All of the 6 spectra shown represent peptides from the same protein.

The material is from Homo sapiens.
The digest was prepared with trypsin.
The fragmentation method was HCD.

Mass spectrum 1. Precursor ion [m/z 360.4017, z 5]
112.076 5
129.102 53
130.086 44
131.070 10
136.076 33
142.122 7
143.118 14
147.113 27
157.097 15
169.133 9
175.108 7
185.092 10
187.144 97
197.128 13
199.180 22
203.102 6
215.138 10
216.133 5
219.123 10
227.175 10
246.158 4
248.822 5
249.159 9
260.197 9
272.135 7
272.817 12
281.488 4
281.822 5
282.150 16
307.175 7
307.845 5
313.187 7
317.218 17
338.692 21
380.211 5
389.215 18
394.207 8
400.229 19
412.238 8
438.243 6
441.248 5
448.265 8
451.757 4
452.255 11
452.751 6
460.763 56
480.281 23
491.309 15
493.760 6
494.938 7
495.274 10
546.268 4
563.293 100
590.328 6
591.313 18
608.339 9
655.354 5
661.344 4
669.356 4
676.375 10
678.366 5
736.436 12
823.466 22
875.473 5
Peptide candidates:
1. TTIYKRDPSKQYGLK: 0.99
Peak annotations: y1 +K = 147.113, y2 +L = 260.197, y3 +G = 317.218, y4 +Y = 480.281, y5 +Q = 608.339, y6 +K = 736.436, y7 +S = 823.466, y7^2+ = 412.238, y8^2+ +P = 460.763, y12^3+ = 494.938, b2 +TT = 203.102, y1-18 = 129.102, y1-17 = 130.086, y5-17 = 591.313, y8-18^2+ = 451.757, y8-17^2+ = 452.255, b2-18 = 185.092, a2 = 175.108, PSK internal = 313.187, KRD internal = 400.229, PSKQ internal = 441.248, YKR internal = 448.265, YKRD internal = 563.293, imm(Y) = 136.076, y12^3+ isotope = 495.274

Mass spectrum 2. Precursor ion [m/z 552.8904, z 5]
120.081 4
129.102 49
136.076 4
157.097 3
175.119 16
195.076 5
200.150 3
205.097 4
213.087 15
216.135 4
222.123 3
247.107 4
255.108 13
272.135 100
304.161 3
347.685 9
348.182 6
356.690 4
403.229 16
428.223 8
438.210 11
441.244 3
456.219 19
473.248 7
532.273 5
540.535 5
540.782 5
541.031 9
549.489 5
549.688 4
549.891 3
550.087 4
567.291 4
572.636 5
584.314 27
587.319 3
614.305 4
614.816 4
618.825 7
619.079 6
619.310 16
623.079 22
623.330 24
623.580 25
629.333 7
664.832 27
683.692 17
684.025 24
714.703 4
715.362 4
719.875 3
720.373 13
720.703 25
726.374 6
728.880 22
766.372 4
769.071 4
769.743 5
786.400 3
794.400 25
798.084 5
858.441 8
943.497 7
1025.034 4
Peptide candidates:
1. RDPSKQYGLKMKTSRAFFSEVER: 0.99
Peak annotations: y1 +R = 175.119, y2 +E = 304.161, y3 +V = 403.229, y4 +E = 532.273, y5 +S = 619.310, y6 +F = 766.372, y10^2+ = 614.305, y11^2+ +T = 664.832, y12^2+ +K = 728.880, y13^2+ +M = 794.400, y14^2+ +K = 858.441, y14^3+ = 572.636, y16^2+ +GL = 943.497, y16^3+ = 629.333, y17^2+ +Y = 1025.034, y17^3+ = 683.692, y18^3+ +Q = 726.374, y19^3+ +K = 769.071, y20^3+ +S = 798.084, b2 +RD = 272.135, b4 +PS = 456.219, b5 +K = 584.314, b6^2+ +Q = 356.690, b10^2+ = 587.319, b18^3+ = 714.703, y12-18^2+ = 719.875, y12-17^2+ = 720.373, b2-17 = 255.108, b4-18 = 438.210, b5-17 = 567.291, b6-18^2+ = 347.685, b6-17^2+ = 348.182, a4 = 428.223, parent-17^5+ = 549.489, DP internal = 213.087, SK internal = 216.135, PSKQ internal = 441.244, imm(F) = 120.081, imm(Y) = 136.076, parent-17^5+ isotope = 549.688, parent-17^5+ 2nd isotope = 549.891, parent-17^5+ 3rd isotope = 550.087, y17^3+ isotope = 684.025

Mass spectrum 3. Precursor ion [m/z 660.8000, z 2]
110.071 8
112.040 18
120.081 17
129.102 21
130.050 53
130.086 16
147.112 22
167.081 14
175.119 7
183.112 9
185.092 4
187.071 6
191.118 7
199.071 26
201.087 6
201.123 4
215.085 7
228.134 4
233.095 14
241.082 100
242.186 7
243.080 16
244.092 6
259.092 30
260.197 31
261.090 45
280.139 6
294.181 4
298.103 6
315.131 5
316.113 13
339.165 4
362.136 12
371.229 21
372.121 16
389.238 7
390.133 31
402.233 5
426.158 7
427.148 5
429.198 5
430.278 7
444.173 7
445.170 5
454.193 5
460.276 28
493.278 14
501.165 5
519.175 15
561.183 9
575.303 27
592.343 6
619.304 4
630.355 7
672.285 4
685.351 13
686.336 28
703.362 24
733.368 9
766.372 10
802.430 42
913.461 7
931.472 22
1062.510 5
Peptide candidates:
1. [Acetyl]-SEMEVQDAELK: 0.99
Peak annotations: y1 +K = 147.112, y2 +L = 260.197, y3 +E = 389.238, y4 +A = 460.276, y5 +D = 575.303, y6 +Q = 703.362, y7 +V = 802.430, y8 +E = 931.472, y9 +M = 1062.510, b1 +[Acetyl]-S = 130.050, b2 +E = 259.092, b3 +M = 390.133, b4 +E = 519.175, y1-18 = 129.102, y1-17 = 130.086, y2-18 = 242.186, y3-18 = 371.229, y6-18 = 685.351, y6-17 = 686.336, y8-18 = 913.461, b2-18 = 241.082, b3-18 = 372.121, b4-18 = 501.165, a3 = 362.136, DA internal = 187.071, AE internal = 201.087, VQ internal = 228.134, EM-28 internal = 233.095, EM-18 internal = 243.080, QD internal = 244.092, EM internal = 261.090, DAE-18 internal = 298.103, QDA internal = 315.131, DAE internal = 316.113, DAEL internal = 429.198, QDAE internal = 444.173

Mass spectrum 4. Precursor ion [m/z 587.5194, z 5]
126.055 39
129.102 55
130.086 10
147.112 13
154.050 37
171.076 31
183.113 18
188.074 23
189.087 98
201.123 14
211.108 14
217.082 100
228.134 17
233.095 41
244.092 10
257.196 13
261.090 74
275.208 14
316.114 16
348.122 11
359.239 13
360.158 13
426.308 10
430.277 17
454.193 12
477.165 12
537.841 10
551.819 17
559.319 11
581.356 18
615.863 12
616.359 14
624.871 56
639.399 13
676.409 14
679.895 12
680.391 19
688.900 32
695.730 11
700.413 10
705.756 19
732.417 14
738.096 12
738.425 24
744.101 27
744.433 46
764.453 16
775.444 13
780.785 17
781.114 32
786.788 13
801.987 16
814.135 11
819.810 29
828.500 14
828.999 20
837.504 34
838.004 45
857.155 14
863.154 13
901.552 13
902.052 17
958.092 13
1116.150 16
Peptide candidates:
1. SEMEVQDAELKALLQSSASRKTQKKK: 0.99
Peak annotations: y1 +K = 147.112, y2 +K = 275.208, y9^2+ = 537.841, y10^2+ +S = 581.356, y11^2+ +S = 624.871, y12^2+ +Q = 688.900, y14^2+ +LL = 801.987, y15^2+ +A = 837.504, y16^2+ +K = 901.552, y17^2+ +L = 958.092, y19^3+ +AE = 705.756, y20^3+ +D = 744.101, y21^3+ +Q = 786.788, y22^3+ +V = 819.810, b2 +SE = 217.082, b3 +M = 348.122, b4 +E = 477.165, y1-18 = 129.102, y1-17 = 130.086, y2-18 = 257.196, y11-18^2+ = 615.863, y11-17^2+ = 616.359, y12-18^2+ = 679.895, y12-17^2+ = 680.391, y15-18^2+ = 828.500, y15-17^2+ = 828.999, a2 = 189.087, VQ internal = 228.134, EM-28 internal = 233.095, QD internal = 244.092, EM internal = 261.090, DAE internal = 316.114, MEV internal = 360.158, LKAL internal = 426.308, y20^3+ isotope = 744.433, y15^2+ isotope = 838.004, y16^2+ isotope = 902.052

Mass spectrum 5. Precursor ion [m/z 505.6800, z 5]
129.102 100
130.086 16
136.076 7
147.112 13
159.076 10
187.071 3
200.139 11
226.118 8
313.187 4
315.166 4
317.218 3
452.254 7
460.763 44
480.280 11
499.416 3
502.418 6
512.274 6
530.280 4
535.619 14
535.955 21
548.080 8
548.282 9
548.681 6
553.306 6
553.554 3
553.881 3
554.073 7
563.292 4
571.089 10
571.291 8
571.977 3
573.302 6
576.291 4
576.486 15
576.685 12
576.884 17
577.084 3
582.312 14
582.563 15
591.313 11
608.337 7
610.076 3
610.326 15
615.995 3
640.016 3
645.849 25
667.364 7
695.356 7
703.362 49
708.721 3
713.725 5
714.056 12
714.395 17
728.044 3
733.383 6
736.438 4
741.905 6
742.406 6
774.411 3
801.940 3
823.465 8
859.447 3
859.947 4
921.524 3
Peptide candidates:
1. AKDAGQRTTIYKRDPSKQYGLK: 0.99
Peak annotations: y1 +K = 147.112, y3 +GL = 317.218, y4 +Y = 480.280, y5 +Q = 608.337, y6 +K = 736.438, y7 +S = 823.465, y8^2+ +P = 460.763, y12^2+ = 741.905, y18^3+ = 713.725, b2 +AK = 200.139, b3 +D = 315.166, b12^2+ = 667.364, b14^3+ +RD = 535.619, y1-18 = 129.102, y1-17 = 130.086, y5-17 = 591.313, y8-17^2+ = 452.254, PSK internal = 313.187, YKRD internal = 563.292, imm(Y) = 136.076, b14^3+ isotope = 535.955, y18^3+ isotope = 714.056, y18^3+ 2nd isotope = 714.395, y12^2+ isotope = 742.406

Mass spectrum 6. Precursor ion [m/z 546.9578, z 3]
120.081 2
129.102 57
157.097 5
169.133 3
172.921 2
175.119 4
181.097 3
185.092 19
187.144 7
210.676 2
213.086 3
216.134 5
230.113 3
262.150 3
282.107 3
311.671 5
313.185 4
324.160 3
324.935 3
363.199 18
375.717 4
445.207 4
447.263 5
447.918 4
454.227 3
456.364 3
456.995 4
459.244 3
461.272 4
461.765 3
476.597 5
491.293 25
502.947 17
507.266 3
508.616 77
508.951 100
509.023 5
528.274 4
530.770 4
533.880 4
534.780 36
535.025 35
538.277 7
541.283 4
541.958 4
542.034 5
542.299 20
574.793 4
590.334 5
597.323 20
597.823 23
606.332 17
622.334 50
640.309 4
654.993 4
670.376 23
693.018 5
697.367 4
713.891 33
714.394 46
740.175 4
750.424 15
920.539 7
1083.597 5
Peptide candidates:
1. DPSKQYGLKMKTSR: 0.99
Peak annotations: y1 +R = 175.119, y2 +S = 262.150, y3 +T = 363.199, y4 +K = 491.293, y5 +M = 622.334, y5^2+ = 311.671, y6 +K = 750.424, y6^2+ = 375.717, y8 +GL = 920.539, y9 +Y = 1083.597, y9^2+ = 542.299, y10^2+ +Q = 606.332, y11^2+ +K = 670.376, y12^2+ +S = 713.891, y13^3+ +P = 508.616, b2 +DP = 213.086, b10^2+ = 574.793, y10-18^2+ = 597.323, y10-17^2+ = 597.823, b3-18 = 282.107, a2 = 185.092, parent-17^3+ = 541.283, PSK internal = 313.185, y13^3+ isotope = 508.951, y12^2+ isotope = 714.394

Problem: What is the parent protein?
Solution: Proliferation-associated protein 2G4 (PA2G4, Q9UQ80).

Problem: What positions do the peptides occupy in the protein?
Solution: AKDAGQRTTIYKRDPSKQYGLK (237-258), TTIYKRDPSKQYGLK (244-258), RDPSKQYGLKMKTSRAFFSEVER (249-271), DPSKQYGLKMKTSR (250-263), SEMEVQDAELK (345-355), SEMEVQDAELKALLQSSASRKTQKKK (345-370).

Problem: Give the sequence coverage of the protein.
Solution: 61/394 residues (15%).